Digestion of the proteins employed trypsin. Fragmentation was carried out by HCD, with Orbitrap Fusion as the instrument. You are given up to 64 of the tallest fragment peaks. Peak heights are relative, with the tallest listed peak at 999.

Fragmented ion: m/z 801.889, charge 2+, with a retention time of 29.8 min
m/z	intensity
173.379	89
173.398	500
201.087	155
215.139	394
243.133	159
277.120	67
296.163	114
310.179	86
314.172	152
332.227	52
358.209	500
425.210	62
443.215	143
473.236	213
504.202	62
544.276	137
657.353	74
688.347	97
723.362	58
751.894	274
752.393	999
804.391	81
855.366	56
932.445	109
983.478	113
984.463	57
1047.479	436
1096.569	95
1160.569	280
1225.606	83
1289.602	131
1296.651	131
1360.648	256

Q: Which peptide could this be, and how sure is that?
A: EIAELDQM(+15.99)LADPNK, 99%

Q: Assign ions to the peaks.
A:
y3+ 358.209
y9+ 1047.479
a2+ 215.139
y10+ 1160.569
y12+ 1360.648
y4+ 473.236
b2+ 243.133
int. AE 201.087
b3+ 314.172
b4+ 443.215
y5+ 544.276
y12-CH4SO+ 1296.651
y11+ 1289.602
b3-H2O+ 296.163
y9-CH4SO+ 983.478
y8+ 932.445
y10-CH4SO+ 1096.569
y11-CH4SO+ 1225.606
y7+ 804.391
y6+ 657.353
b4-H2O+ 425.210

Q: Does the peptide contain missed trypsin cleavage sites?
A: Zero.

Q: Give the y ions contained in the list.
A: y3, y4, y5, y6, y7, y8, y9, y10, y11 and y12.

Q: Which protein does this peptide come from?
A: N-acetylglucosaminyl-diphospho-decaprenol L-rhamnosyltransferase (wbbL3, A0A0D8FVD5), residues 44 to 57.